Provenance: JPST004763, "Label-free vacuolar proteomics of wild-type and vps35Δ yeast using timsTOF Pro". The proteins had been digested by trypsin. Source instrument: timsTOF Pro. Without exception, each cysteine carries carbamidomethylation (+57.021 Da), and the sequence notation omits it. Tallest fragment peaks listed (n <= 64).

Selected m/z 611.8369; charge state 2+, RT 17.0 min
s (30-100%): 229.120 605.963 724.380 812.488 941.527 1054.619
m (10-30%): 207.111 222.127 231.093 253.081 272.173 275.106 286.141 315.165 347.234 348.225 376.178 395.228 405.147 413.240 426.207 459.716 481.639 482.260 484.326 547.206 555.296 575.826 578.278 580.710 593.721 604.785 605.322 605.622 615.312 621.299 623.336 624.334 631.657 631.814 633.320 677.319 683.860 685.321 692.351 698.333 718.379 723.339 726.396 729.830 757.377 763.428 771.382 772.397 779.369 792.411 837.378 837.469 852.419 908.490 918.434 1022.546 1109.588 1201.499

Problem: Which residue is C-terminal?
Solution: K (lysine).

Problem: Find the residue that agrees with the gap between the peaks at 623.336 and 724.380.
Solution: A difference of 101.044 is observed; it matches threonine (T), residue mass 101.048.

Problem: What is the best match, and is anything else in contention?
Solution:
#1 ISNAITFESLK, almost certain

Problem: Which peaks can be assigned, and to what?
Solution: 315.165 b3, 347.234 y3, 482.260 b5-NH3, 555.296 y10++, 605.322 y5-H2O, 623.336 y5, 724.380 y6, 837.469 y7, 1022.546 y9, 1109.588 y10

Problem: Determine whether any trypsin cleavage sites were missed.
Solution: No site was missed.